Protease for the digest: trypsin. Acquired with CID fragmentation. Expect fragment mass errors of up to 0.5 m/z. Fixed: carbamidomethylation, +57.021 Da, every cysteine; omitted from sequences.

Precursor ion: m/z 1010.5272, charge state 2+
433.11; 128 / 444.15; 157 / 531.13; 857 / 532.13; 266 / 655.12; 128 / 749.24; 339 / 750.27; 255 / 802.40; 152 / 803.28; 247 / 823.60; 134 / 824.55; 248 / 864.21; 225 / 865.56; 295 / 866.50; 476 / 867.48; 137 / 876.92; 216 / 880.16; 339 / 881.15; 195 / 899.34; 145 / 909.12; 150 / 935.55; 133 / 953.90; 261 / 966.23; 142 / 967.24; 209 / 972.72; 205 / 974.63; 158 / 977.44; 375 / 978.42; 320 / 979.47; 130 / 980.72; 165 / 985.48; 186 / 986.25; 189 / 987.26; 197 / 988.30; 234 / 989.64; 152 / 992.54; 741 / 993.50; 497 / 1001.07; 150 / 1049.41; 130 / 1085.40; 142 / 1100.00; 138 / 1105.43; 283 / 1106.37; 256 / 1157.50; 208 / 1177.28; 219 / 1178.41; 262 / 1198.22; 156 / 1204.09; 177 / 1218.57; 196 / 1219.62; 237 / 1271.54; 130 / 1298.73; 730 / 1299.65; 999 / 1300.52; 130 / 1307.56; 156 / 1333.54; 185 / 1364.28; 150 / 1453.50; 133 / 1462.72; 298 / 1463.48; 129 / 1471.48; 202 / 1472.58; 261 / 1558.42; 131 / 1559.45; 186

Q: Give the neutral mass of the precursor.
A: It comes to 2019.040 Da, via (m/z − 1.00728) × 2.

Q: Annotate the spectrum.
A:
749.24 y7
864.21 y8
977.44 y9
1105.43 y10
1218.57 y11
1333.54 y12
1462.72 y13
953.90 y17++
802.40 b7
1271.54 b11
1471.48 b13
880.16 b16++
433.11 y4-NH3
531.13 y5-H2O
1453.50 b13-H2O
532.13 y5-H2O iso1

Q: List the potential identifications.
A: LMEAIEDLKLDSIVMGSR, high, 99%

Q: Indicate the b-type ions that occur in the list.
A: b7, b11, b13 and b16.

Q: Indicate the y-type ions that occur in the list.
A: y7, y8, y9, y10, y11, y12, y13 and y17.

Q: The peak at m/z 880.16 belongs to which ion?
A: m/z 880.16 = b16++; the first 16 residues (LMEAIEDLKLDSIVMG), charge 2+.

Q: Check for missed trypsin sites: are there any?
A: Missed cleavage count: 1; located after K9.